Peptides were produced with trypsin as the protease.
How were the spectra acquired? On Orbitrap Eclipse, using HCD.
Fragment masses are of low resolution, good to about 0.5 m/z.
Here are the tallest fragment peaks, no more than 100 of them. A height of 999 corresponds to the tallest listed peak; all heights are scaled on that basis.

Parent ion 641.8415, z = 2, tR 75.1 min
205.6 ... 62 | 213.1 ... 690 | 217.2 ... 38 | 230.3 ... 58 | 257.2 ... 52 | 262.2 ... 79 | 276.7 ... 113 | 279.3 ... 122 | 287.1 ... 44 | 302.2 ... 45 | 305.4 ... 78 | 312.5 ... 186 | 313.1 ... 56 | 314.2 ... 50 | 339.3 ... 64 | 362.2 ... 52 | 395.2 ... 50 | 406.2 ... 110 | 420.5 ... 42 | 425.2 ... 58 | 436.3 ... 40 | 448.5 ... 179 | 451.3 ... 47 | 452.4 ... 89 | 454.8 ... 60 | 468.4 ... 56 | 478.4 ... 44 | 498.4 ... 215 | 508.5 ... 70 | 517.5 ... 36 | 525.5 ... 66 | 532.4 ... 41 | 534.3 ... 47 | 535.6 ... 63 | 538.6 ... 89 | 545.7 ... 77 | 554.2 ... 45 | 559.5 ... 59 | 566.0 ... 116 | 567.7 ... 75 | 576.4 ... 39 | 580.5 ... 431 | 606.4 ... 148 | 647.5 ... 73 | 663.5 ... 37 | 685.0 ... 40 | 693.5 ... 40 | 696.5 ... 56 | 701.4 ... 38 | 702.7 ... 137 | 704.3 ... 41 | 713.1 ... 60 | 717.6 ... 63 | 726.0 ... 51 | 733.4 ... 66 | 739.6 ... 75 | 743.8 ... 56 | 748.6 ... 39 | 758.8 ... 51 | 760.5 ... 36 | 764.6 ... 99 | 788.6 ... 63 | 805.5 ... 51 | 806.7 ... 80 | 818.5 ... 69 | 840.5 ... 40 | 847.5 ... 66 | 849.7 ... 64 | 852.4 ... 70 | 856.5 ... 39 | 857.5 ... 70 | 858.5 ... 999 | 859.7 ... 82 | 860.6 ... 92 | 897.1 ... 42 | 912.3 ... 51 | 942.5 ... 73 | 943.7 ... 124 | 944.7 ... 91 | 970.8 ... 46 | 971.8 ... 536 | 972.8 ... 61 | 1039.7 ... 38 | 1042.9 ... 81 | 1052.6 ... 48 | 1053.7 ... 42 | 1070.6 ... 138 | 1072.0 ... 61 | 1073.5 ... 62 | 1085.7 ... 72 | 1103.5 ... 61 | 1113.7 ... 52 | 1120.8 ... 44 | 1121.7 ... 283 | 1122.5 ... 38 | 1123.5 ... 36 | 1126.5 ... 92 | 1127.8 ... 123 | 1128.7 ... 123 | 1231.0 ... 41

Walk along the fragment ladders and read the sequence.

Precursor m/z 641.8415 at 2+ works out to 1281.668 Da neutral mass.

Starting from a proton (1.007), the b series reads from the N-terminus:
b1 452.4: +451.4 = F with the terminal +304.21
b2 580.5: +128.1 = Q
b4 858.5: +278.0 = a gap that may be D + Y, or F + M, or M + M(+15.99) (this step gives no order)
b5 971.8: +113.3 = L/I
b6 1070.6: +98.8 = V
b7 1127.8: +57.2 = G
Beyond the last b ion, up to the whole peptide (MH+, less water): 136.9 = H

These singly charged ions give only part of the sequence: (+304.21)-FQ<278.0>LVGH. Each L may be isoleucine.

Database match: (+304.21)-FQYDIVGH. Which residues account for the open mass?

Gap 278.0 -> YD (278.090)
The whole peptide comes to 1281.668 Da, against 1281.668 measured.

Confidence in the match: secure
Explained peaks:
ion	m/z
y2	213.1
y3	312.5
b1	452.4
b2	580.5
b4-H2O	840.5
b4	858.5
b4 isotope	859.7
a5	943.7
b5	971.8
b5 isotope	972.8
b6	1070.6
b7	1127.8